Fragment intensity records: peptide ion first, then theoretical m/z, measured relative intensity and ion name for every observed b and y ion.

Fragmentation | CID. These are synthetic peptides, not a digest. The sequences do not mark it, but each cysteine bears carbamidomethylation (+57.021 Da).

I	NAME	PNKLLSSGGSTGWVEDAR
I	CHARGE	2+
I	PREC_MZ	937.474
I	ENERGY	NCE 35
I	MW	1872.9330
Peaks
picco 340.198: 15 b3
picco 361.183: 2 y3
picco 453.282: 19 b4
picco 471.256: 3 b10++
picco 490.226: 10 y4
picco 539.252: 7 y10++
picco 550.291: 8 b12++
picco 566.366: 25 b5
picco 589.294: 18 y5
picco 611.278: 5 y12++
picco 643.330: 16 b13++
picco 653.398: 19 b6
picco 711.336: 11 y14++
picco 740.430: 28 b7
picco 757.386: 10 b15++
picco 767.878: 19 y15++
picco 775.373: 26 y6
picco 797.452: 24 b8
picco 831.926: 88 y16++
picco 832.395: 88 y7
picco 850.418: 38 b17++
picco 854.473: 39 b9
picco 933.442: 2 y8
picco 941.505: 1 b10
picco 1020.474: 37 y9
picco 1042.553: 11 b11
picco 1077.496: 31 y10
picco 1099.574: 15 b12
picco 1134.517: 56 y11
picco 1221.549: 54 y12
picco 1285.654: 23 b13
picco 1308.582: 100 y13
picco 1384.722: 23 b14
picco 1421.666: 71 y14
picco 1513.765: 14 b15
picco 1534.750: 29 y15
picco 1628.792: 60 b16
picco 1662.845: 3 y16
picco 1699.829: 9 b17
picco 1776.887: 1 y17

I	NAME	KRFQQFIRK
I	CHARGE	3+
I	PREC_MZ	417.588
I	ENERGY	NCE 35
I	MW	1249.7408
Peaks
picco 143.105: 1 b2++
picco 147.113: 2 y1
picco 152.111: 1 y2++
picco 208.653: 2 y3++
picco 216.640: 3 b3++
picco 280.669: 13 b4++
picco 282.187: 6 y4++
picco 285.203: 2 b2
picco 303.214: 5 y2
picco 346.216: 2 y5++
picco 416.298: 1 y3
picco 418.232: 1 b6++
picco 432.272: 3 b3
picco 483.780: 12 y7++
picco 560.330: 6 b4
picco 561.830: 100 y8++
picco 563.366: 43 y4
picco 688.389: 1 b5
picco 691.425: 8 y5
picco 819.484: 1 y6
picco 835.457: 1 b6
picco 948.541: 1 b7
picco 966.552: 1 y7

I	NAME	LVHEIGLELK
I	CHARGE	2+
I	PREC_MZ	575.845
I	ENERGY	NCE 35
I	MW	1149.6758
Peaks
picco 213.160: 1 b2
picco 260.197: 6 y2
picco 280.176: 1 y5++
picco 325.187: 1 b6++
picco 350.219: 6 b3
picco 389.239: 1 y3
picco 401.239: 1 y7++
picco 446.250: 1 b8++
picco 469.769: 100 y8++
picco 479.261: 5 b4
picco 502.324: 1 y4
picco 519.303: 4 y9++
picco 559.345: 8 y5
picco 592.345: 4 b5
picco 649.367: 1 b6
picco 672.429: 9 y6
picco 762.451: 2 b7
picco 801.472: 13 y7
picco 891.493: 8 b8
picco 938.531: 9 y8
picco 1004.578: 2 b9
picco 1037.599: 1 y9

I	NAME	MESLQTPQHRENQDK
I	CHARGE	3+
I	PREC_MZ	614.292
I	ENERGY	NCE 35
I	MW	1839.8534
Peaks
picco 195.603: 1 y3++
picco 261.090: 9 b2
picco 262.140: 1 y2
picco 317.146: 1 y5++
picco 348.122: 3 b3
picco 390.198: 1 y3
picco 395.196: 1 y6++
picco 461.206: 1 b4
picco 463.726: 1 y7++
picco 504.241: 1 y4
picco 526.745: 1 b9++
picco 527.755: 6 y8++
picco 576.281: 19 y9++
picco 589.265: 2 b5
picco 604.796: 21 b10++
picco 626.805: 14 y10++
picco 633.284: 1 y5
picco 669.317: 1 b11++
picco 690.834: 17 y11++
picco 747.376: 15 y12++
picco 787.365: 1 b7
picco 789.385: 1 y6
picco 790.892: 100 y13++
picco 847.881: 4 b14++
picco 855.414: 20 y14++
picco 915.424: 1 b8
picco 926.444: 1 y7
picco 1052.483: 1 b9
picco 1054.502: 1 y8
picco 1151.555: 1 y9
picco 1208.584: 1 b10
picco 1252.603: 1 y10

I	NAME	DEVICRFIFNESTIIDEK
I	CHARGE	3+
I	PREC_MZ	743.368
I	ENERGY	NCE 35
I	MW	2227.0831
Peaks
picco 245.077: 22 b2
picco 276.155: 9 y2
picco 309.179: 1 y5++
picco 344.145: 19 b3
picco 387.184: 3 b6++
picco 391.182: 31 y3
picco 403.219: 7 y7++
picco 457.229: 17 b4
picco 460.718: 11 b7++
picco 504.266: 29 y4
picco 517.260: 48 b8++
picco 524.761: 4 y9++
picco 590.795: 34 b9++
picco 598.296: 29 y10++
picco 617.260: 28 b5
picco 617.350: 28 y5
picco 647.816: 14 b10++
picco 712.337: 100 b11++
picco 718.398: 44 y6
picco 728.372: 64 y12++
picco 755.853: 7 b12++
picco 773.361: 15 b6
picco 805.430: 60 y7
picco 806.377: 41 b13++
picco 806.422: 41 y13++
picco 862.919: 14 b14++
picco 886.438: 85 y14++
picco 919.461: 27 b15++
picco 920.429: 57 b7
picco 934.473: 42 y8
picco 976.975: 11 b16++
picco 992.514: 67 y16++
picco 1033.514: 56 b8
picco 1041.496: 14 b17++
picco 1048.516: 30 y9
picco 1057.035: 5 y17++
picco 1180.582: 22 b9
picco 1195.584: 41 y10
picco 1294.625: 2 b10
picco 1308.668: 2 y11
picco 1455.737: 1 y12

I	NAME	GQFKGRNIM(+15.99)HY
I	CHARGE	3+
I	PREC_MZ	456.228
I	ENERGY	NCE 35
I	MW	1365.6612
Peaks
picco 160.074: 1 y2++
picco 182.081: 23 y1
picco 186.087: 17 b2
picco 231.129: 2 b4++
picco 290.133: 1 y4++
picco 319.140: 10 y2
picco 333.156: 6 b3
picco 337.690: 7 b6++
picco 347.155: 2 y5++
picco 394.712: 13 b7++
picco 425.205: 3 y6++
picco 451.254: 1 b8++
picco 453.716: 1 y7++
picco 461.251: 1 b4
picco 466.175: 3 y3
picco 517.764: 28 y8++
picco 518.272: 28 b5
picco 579.260: 22 y4
picco 591.298: 79 y9++
picco 593.301: 100 b10++
picco 655.327: 1 y10++
picco 674.373: 1 b6
picco 693.302: 2 y5
picco 788.416: 1 b7
picco 849.404: 1 y6
picco 901.500: 1 b8
picco 906.425: 1 y7
picco 1034.520: 1 y8
picco 1048.536: 1 b9